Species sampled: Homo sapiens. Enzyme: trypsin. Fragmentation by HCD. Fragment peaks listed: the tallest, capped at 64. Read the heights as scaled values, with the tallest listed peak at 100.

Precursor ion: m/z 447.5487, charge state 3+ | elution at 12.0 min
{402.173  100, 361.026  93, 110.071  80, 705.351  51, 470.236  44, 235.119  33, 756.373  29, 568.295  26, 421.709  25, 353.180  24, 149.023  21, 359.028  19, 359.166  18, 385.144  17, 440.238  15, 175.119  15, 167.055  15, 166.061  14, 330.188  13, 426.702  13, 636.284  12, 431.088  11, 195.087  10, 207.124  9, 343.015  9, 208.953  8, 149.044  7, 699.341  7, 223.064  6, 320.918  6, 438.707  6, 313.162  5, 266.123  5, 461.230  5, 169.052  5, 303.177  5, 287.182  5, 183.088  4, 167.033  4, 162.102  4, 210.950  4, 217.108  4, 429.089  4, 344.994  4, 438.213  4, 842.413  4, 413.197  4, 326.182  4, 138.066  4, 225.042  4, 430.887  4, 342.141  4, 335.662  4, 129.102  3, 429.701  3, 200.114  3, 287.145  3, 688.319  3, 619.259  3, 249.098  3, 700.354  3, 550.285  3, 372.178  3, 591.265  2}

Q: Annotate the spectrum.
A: 175.119 y1 +R; 303.177 y2 +Q; 440.238 y3 +H; 568.295 y4 +Q; 705.351 y5 +H; 353.180 y5^2+; 842.413 y6 +H; 421.709 y6^2+; 470.236 y7^2+ +P; 200.114 b1 +[Carbamyl]-R; 287.145 b2 +S; 402.173 b3 +D; 636.284 b5 +PH; 550.285 y4-H2O; 688.319 y5-NH3; 413.197 y6-NH3^2+; 385.144 b3-NH3; 619.259 b5-NH3; 207.124 internal PH-CO; 235.119 internal PH; 266.123 internal HQ; 372.178 internal PHH; 110.071 H immonium

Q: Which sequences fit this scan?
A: [Carbamyl]-RSDPHHQHQR
Posterior probability: 0.99

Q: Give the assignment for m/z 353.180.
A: The identity of the m/z 353.180 peak is y5^2+: the last 5 residues (HQHQR), charge 2+.

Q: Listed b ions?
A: b1, b2, b3 and b5.

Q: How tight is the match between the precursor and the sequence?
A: The calculated value is m/z 447.5487, and the resulting error is 0.0 ppm.